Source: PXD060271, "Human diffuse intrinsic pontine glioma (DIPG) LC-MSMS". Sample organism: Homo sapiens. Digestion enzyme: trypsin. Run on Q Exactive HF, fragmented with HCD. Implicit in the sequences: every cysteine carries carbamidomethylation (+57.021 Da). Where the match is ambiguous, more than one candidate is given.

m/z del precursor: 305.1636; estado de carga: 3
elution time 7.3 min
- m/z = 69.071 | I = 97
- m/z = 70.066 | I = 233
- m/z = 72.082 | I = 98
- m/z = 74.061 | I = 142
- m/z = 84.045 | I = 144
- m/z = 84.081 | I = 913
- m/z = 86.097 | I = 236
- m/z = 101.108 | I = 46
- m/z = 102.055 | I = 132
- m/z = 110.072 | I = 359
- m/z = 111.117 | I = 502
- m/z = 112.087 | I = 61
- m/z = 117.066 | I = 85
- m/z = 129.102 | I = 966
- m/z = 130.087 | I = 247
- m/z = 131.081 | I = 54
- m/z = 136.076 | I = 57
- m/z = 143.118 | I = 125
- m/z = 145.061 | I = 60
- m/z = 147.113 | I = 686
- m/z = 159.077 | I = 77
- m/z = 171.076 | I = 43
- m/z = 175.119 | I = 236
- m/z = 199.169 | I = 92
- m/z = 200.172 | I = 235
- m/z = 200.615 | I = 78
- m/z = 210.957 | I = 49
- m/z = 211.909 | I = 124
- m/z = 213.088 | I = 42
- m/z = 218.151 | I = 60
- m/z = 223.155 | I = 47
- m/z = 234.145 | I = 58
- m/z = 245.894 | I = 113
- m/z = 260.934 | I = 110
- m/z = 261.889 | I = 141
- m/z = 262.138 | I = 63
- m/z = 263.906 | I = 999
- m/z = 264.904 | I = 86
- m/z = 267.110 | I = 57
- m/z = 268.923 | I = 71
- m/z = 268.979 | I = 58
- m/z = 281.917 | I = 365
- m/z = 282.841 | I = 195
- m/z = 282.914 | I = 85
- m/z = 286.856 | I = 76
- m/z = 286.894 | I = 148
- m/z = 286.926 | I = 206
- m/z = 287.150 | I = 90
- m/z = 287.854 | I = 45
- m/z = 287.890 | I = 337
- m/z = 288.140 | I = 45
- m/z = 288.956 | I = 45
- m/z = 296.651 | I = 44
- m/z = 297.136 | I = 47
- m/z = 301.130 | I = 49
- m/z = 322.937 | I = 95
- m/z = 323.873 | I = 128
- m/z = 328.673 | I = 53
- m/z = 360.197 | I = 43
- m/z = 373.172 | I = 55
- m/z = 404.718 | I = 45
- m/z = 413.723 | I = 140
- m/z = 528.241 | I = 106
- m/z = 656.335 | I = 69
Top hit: SGLKHEDK, very strong, 99%
Molecular formula: C38H64N12O14
Calculated mass: 912.4665 Da
Precursor error: +2.7 ppm
Matched intensity: 43%
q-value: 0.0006
Observed mass: 912.469 Da
Order taken from the database: H5-E6
Fragment annotation:
- 147.11: y1 +K
- 74.06: y1^2
- 262.14: y2 +D
- 528.24: y4 +HE
- 656.34: y5 +K
- 328.67: y5^2
- 413.72: y7^2 +GL
- 145.06: b2 +SG
- 129.10: y1-18
- 130.09: y1-17
- 373.17: y3-18
- 404.72: y7-18^2
- 117.07: a2
- 84.05: imm. E-18
- 84.08: imm. K-17
- 86.10: imm. L/I
- 101.11: imm. K
- 102.06: imm. E
- 110.07: imm. H